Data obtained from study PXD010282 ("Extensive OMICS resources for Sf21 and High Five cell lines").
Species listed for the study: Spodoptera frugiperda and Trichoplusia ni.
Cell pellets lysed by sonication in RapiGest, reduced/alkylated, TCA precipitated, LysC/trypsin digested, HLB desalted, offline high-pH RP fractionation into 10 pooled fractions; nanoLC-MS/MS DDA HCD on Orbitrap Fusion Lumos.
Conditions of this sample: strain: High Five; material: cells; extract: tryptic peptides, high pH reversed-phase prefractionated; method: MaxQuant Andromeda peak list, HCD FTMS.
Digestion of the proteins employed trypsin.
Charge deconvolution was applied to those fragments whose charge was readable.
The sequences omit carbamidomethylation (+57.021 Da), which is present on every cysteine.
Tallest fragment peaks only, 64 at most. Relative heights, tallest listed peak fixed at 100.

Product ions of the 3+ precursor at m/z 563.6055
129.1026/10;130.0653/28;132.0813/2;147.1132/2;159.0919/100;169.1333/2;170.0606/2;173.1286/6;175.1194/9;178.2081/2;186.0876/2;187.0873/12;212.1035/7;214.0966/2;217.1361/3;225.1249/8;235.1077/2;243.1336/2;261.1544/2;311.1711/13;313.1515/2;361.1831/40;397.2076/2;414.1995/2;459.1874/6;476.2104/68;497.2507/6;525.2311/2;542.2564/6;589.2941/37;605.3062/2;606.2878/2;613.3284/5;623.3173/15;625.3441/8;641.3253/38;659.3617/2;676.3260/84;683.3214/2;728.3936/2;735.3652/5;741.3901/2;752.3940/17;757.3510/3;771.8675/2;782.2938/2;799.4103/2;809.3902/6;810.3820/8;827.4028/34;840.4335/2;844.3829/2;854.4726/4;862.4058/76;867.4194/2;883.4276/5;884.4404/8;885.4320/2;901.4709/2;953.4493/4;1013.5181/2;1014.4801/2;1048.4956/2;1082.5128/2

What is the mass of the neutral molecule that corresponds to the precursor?
1687.795 Da. Working: subtract the proton mass 1.00728 from the m/z, then multiply by 3.

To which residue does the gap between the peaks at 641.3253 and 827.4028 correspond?
Taking the difference yields 186.0775, in agreement with tryptophan (W), residue mass 186.0793.

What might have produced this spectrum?
DSKPNVWWSLN[Deamidated]GER
Reliability: 99%

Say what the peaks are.
y1+ at 175.1194 | y3+ at 361.1831 | y4+ at 476.2104 | y5+ at 589.2941 | y6+ at 676.3260 | y7+ at 862.4058 | b5+ at 542.2564 | b6+ at 641.3253 | b7+ at 827.4028 | y4-NH3+ at 459.1874 | y12-NH3++ at 735.3652 | b3-H2O+ at 313.1515 | b5-NH3+ at 525.2311 | b6-H2O+ at 623.3173 | b7-H2O+ at 809.3902 | b7-NH3+ at 810.3820 | b9-H2O+ at 1082.5128 | a6+ at 613.3284 | a7+ at 799.4103 | internal-PN at 212.1035 | internal-PNV at 311.1711 | internal-PNVW at 497.2507 | immonium W at 159.0919

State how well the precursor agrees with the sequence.
The theoretical value, m/z 563.6058, yields a relative error of -0.5 ppm.

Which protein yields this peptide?
Eukaryotic translation initiation factor 3 subunit I (LOC113494477, A0A7E5VK21, Trichoplusia ni), residues 31 to 44.

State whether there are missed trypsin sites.
Zero missed sites.

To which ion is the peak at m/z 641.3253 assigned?
The signal at m/z 641.3253 corresponds to b6+, namely the first 6 residues (DSKPNV), charge 1+.